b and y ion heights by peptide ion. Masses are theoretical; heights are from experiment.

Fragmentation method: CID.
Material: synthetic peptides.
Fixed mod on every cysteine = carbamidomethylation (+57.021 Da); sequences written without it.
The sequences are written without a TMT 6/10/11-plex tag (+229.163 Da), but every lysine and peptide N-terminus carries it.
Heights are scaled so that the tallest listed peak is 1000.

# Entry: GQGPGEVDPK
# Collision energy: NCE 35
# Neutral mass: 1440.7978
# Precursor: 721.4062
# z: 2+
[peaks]
• ion at 376.276, 30 y1+
• ion at 415.250, 30 b2+
• ion at 472.272, 70 b3+
• ion at 473.328, 950 y2+
• ion at 588.355, 10 y3+
• ion at 687.424, 20 y4+
• ion at 755.389, 50 b6+
• ion at 854.457, 30 b7+
• ion at 969.484, 1000 b8+
• ion at 970.541, 210 y7+
• ion at 1027.562, 20 y8+

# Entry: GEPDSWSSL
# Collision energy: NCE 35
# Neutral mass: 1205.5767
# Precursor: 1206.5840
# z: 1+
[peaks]
• ion at 416.234, 290 b2+
• ion at 513.287, 30 b3+
• ion at 579.277, 20 y5+
• ion at 628.314, 1000 b4+
• ion at 715.346, 210 b5+
• ion at 791.357, 130 y7+
• ion at 901.425, 340 b6+
• ion at 988.457, 280 b7+
• ion at 1075.489, 230 b8+

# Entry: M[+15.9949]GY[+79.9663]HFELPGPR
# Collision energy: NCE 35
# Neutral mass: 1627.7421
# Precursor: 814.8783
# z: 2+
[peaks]
• ion at 272.172, 30 y2+
• ion at 329.193, 60 y3+
• ion at 377.206, 90 b1+
• ion at 408.224, 20 y7++
• ion at 426.246, 760 y4+
• ion at 434.227, 20 b2+
• ion at 476.754, 30 y8++
• ion at 481.196, 10 b5++
• ion at 539.330, 1000 y5+
• ion at 545.717, 40 b6++
• ion at 602.259, 20 b7++
• ion at 650.785, 30 b8++
• ion at 668.373, 100 y6+
• ion at 677.257, 70 b3+
• ion at 679.296, 10 b9++
• ion at 727.823, 50 b10++
• ion at 952.500, 90 y8+
• ion at 961.384, 70 b5+
• ion at 1090.427, 510 b6+
• ion at 1195.530, 30 y9+
• ion at 1203.511, 370 b7+
• ion at 1252.551, 160 y10+
• ion at 1300.563, 20 b8+
• ion at 1357.585, 20 b9+
• ion at 1454.638, 30 b10+

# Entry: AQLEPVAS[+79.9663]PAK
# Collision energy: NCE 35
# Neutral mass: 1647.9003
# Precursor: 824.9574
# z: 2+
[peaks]
• ion at 301.207, 80 b1+
• ion at 376.276, 620 y1+
• ion at 429.266, 50 b2+
• ion at 441.238, 30 y6++
• ion at 447.313, 30 y2+
• ion at 489.765, 60 y7++
• ion at 542.350, 200 b3+
• ion at 544.366, 1000 y3+
• ion at 610.828, 60 y9++
• ion at 671.393, 690 b4+
• ion at 674.857, 80 y10++
• ion at 711.364, 170 y4+
• ion at 768.445, 150 b5+
• ion at 782.401, 310 y5+
• ion at 867.514, 130 b6+
• ion at 881.469, 130 y6+
• ion at 938.551, 100 b7+
• ion at 978.522, 330 y7+
• ion at 1105.549, 40 b8+
• ion at 1107.565, 30 y8+
• ion at 1273.639, 160 b10+

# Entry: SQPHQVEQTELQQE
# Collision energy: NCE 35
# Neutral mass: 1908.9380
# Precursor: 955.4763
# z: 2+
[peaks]
• ion at 276.119, 10 y2+
• ion at 317.202, 30 b1+
• ion at 404.178, 50 y3+
• ion at 445.261, 140 b2+
• ion at 517.262, 40 y4+
• ion at 518.275, 30 b7++
• ion at 582.304, 210 b8++
• ion at 632.828, 70 b9++
• ion at 646.304, 20 y5+
• ion at 679.372, 260 b4+
• ion at 697.349, 520 b10++
• ion at 747.352, 50 y6+
• ion at 753.891, 210 b11++
• ion at 797.379, 30 y13++
• ion at 807.431, 340 b5+
• ion at 817.920, 1000 b12++
• ion at 875.411, 80 y7+
• ion at 881.950, 770 b13++
• ion at 906.500, 270 b6+
• ion at 1004.453, 40 y8+
• ion at 1035.542, 190 b7+
• ion at 1103.521, 50 y9+
• ion at 1163.601, 180 b8+
• ion at 1231.580, 20 y10+
• ion at 1264.648, 50 b9+
• ion at 1393.691, 130 b10+
• ion at 1465.692, 60 y12+
• ion at 1506.775, 180 b11+
• ion at 1634.834, 50 b12+

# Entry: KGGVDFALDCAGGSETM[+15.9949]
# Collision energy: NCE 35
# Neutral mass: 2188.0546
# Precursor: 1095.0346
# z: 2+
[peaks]
• ion at 540.197, 11 y5+
• ion at 587.428, 122 b1+
• ion at 597.218, 56 y6+
• ion at 623.882, 67 b8++
• ion at 644.450, 33 b2+
• ion at 668.256, 33 y7+
• ion at 681.395, 355 b9++
• ion at 701.471, 33 b3+
• ion at 761.410, 156 b10++
• ion at 796.929, 122 b11++
• ion at 800.539, 100 b4+
• ion at 825.440, 133 b12++
• ion at 828.286, 144 y8+
• ion at 853.950, 122 b13++
• ion at 897.466, 156 b14++
• ion at 915.566, 900 b5+
• ion at 943.313, 44 y9+
• ion at 961.988, 678 b15++
• ion at 1012.512, 578 b16++
• ion at 1056.397, 33 y10+
• ion at 1062.635, 1000 b6+
• ion at 1127.434, 22 y11+
• ion at 1133.672, 222 b7+
• ion at 1246.756, 278 b8+
• ion at 1274.503, 133 y12+
• ion at 1361.783, 733 b9+
• ion at 1521.814, 56 b10+
• ion at 1592.851, 122 b11+
• ion at 1602.641, 22 y16+
• ion at 1649.872, 44 b12+
• ion at 1706.894, 33 b13+
• ion at 1793.926, 11 b14+
• ion at 1922.968, 22 b15+

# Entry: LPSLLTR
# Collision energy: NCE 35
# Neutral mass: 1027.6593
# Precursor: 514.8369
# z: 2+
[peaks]
• ion at 175.119, 100 y1+
• ion at 276.167, 10 y2+
• ion at 343.254, 460 b1+
• ion at 389.251, 10 y3+
• ion at 502.335, 10 y4+
• ion at 527.339, 40 b3+
• ion at 589.367, 20 y5+
• ion at 640.423, 210 b4+
• ion at 686.420, 1000 y6+
• ion at 753.507, 250 b5+
• ion at 854.555, 150 b6+

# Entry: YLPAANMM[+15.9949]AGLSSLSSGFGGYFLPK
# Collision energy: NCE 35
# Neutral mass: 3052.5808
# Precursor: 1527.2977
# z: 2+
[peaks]
• ion at 473.328, 981 y2+
• ion at 506.318, 327 b2+
• ion at 586.413, 269 y3+
• ion at 603.370, 19 b3+
• ion at 674.407, 327 b4+
• ion at 733.481, 250 y4+
• ion at 745.445, 365 b5+
• ion at 751.416, 38 y12++
• ion at 838.448, 19 y14++
• ion at 859.488, 365 b6+
• ion at 894.990, 192 y15++
• ion at 896.544, 154 y5+
• ion at 923.501, 38 y16++
• ion at 953.566, 173 y6+
• ion at 959.020, 77 y17++
• ion at 990.528, 327 b7+
• ion at 1010.587, 500 y7+
• ion at 1032.537, 173 y18++
• ion at 1098.057, 77 y19++
• ion at 1137.563, 385 b8+
• ion at 1155.079, 365 y20++
• ion at 1157.656, 327 y8+
• ion at 1190.598, 38 y21++
• ion at 1208.600, 289 b9+
• ion at 1214.677, 500 y9+
• ion at 1226.116, 154 y22++
• ion at 1265.622, 577 b10+
• ion at 1274.642, 519 y23++
• ion at 1301.709, 442 y10+
• ion at 1331.185, 135 y24++
• ion at 1378.706, 539 b11+
• ion at 1388.741, 1000 y11+
• ion at 1465.738, 654 b12+
• ion at 1501.825, 404 y12+
• ion at 1552.770, 346 b13+
• ion at 1588.857, 385 y13+
• ion at 1665.854, 289 b14+
• ion at 1675.889, 827 y14+
• ion at 1752.886, 135 b15+
• ion at 1788.973, 212 y15+
• ion at 1839.918, 115 b16+
• ion at 1845.995, 577 y16+
• ion at 1896.940, 115 b17+
• ion at 1917.032, 308 y17+

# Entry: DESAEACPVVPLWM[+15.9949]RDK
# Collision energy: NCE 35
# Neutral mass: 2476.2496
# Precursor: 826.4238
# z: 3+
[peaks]
• ion at 376.276, 333 y1+
• ion at 743.426, 333 y10++
• ion at 761.352, 167 b5+
• ion at 794.439, 1000 y4+
• ion at 858.960, 167 y12++
• ion at 992.419, 333 b7+
• ion at 993.984, 167 b15++
• ion at 1002.516, 167 y15++
• ion at 1051.498, 500 b16++
• ion at 1190.655, 333 y7+
• ion at 1287.609, 167 b10+